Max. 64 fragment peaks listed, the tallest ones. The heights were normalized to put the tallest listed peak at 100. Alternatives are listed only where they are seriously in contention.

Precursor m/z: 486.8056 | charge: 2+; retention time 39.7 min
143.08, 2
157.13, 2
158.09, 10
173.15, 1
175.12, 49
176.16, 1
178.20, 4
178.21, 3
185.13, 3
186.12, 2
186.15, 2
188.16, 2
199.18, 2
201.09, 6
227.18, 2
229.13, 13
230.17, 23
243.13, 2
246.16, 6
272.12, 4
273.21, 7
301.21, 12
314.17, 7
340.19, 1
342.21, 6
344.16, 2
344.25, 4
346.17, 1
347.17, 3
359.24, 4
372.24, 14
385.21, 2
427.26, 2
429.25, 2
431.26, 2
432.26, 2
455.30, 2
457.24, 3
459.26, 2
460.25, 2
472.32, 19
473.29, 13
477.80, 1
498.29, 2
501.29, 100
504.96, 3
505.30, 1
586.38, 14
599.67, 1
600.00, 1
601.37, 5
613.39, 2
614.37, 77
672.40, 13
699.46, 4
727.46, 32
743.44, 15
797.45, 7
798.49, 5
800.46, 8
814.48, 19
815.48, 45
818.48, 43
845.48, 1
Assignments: y1 +R 175.12, y2 +A 246.16, y3 +L 359.24, y4 +I 472.32, y5 +E 601.37, y6 +A 672.40, b1 +[TMT6plex]-A 301.21, b2 +A 372.24, b3 +E 501.29, b4 +I 614.37, b5 +L 727.46, b6 +A 798.49, y1-NH3 158.09, y2-NH3 229.13, y3-NH3 342.21, y4-NH3 455.30, a1 273.21, a2 344.25, a3 473.29, a4 586.38, a5 699.46, prec-H2O²⁺ 477.80, internal LA-CO 157.13, internal LA 185.13, internal IL-CO 199.18, internal AE 201.09, internal IL 227.18, internal EI 243.13, internal AEI 314.17, internal AEIL 427.26, cleaved tag 230.17
Sequence: [TMT6plex]-AAEILAR [probable, 95%]
Modifications: a TMT 6/10/11-plex tag on the N-terminus
Molecular formula: C40[13C]4H78N11[15N]O12
Calculated mass: 971.5967 Da
Precursor mass error: -0.0 ppm
Explained intensity: 71%
Bonds covered: 6 of 6
Observed mass: 971.597 Da
Residues the ladder does not order: none

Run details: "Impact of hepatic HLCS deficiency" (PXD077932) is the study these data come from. Source organism: Mus musculus. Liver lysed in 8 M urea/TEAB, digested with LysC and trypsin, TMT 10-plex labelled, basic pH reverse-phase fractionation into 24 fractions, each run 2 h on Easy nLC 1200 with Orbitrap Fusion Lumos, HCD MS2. Conditions of this sample: run type: fraction series; material: liver; genotype: Hlcs floxed; time: 24 h fasted; tmt mix: eGFP-injected control and iCre-injected Hlcs liver knockout; fraction: 14. Digestion enzyme: trypsin. Instrument: Orbitrap Fusion Lumos; fragmentation: HCD.